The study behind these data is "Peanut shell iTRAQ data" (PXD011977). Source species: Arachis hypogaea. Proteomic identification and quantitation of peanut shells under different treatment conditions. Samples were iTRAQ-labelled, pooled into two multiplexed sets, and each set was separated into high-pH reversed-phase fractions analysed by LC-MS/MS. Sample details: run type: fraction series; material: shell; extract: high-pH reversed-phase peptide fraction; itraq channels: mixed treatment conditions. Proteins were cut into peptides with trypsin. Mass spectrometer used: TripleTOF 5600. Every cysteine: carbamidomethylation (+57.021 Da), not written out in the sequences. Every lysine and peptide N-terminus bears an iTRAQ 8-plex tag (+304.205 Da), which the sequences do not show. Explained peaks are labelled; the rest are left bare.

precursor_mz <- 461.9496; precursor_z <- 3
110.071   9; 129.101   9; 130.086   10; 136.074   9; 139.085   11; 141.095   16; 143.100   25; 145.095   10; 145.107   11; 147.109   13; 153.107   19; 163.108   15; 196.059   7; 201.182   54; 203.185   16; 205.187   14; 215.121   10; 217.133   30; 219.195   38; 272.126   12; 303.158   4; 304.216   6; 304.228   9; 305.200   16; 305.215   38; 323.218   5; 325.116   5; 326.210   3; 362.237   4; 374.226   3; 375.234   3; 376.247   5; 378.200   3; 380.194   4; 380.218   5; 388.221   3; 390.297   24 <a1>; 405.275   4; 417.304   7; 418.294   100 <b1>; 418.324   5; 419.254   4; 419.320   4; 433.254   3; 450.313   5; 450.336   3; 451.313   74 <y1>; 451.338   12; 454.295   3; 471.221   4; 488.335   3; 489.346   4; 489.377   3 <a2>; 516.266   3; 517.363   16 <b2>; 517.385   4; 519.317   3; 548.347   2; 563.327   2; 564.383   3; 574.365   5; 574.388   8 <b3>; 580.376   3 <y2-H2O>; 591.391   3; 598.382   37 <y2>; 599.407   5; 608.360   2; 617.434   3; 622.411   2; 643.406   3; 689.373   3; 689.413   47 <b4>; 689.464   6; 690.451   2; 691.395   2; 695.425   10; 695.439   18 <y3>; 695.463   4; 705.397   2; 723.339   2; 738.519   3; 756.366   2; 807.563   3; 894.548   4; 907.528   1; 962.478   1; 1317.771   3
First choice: IVGDPFK
P(correct): 0.98
Modifications: only the fixed ones | Elemental formula: C51[13C]14H106N14[15N]2O16 | Calculated monoisotopic mass: 1382.8383 Da | Mass error: -8.2 ppm | Backbone bonds with an ion: 6 of 6 | Observed mass: 1382.827 Da